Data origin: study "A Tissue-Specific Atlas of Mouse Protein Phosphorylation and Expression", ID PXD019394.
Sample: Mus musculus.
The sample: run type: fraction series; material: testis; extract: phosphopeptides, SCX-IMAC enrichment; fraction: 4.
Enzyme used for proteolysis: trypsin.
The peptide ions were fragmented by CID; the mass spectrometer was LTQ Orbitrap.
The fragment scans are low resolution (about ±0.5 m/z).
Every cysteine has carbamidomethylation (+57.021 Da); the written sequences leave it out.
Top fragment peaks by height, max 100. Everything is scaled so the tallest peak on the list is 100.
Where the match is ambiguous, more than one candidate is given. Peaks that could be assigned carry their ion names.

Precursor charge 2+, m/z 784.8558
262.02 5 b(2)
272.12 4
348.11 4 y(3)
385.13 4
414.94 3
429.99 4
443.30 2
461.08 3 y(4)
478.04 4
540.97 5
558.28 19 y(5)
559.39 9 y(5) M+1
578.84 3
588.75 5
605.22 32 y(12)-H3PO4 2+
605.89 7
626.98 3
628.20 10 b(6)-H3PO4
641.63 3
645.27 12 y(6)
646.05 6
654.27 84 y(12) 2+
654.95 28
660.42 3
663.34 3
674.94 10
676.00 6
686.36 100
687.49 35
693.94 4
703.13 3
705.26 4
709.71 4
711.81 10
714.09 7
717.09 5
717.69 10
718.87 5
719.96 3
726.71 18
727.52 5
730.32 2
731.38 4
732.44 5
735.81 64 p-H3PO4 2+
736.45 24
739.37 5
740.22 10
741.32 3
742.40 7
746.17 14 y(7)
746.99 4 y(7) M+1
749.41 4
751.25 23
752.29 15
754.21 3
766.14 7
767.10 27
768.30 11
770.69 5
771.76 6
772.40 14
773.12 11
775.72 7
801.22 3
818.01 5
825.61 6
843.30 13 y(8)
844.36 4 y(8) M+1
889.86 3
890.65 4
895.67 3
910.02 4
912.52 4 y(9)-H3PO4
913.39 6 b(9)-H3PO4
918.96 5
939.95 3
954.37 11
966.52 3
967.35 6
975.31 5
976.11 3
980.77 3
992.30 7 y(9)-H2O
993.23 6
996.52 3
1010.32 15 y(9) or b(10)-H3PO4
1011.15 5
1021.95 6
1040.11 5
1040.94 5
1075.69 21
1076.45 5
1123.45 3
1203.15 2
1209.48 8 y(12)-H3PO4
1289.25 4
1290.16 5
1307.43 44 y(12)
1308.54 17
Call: TCPSLS[Phospho]PTSPLSNK [near certain]
Modifications: phosphorylation on S6
Mass error: +1.1 ppm
Matched intensity: 35%
Bonds covered: 7 of 13
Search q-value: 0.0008
Protein's organism: Mus musculus
Observed mass: 1567.697 Da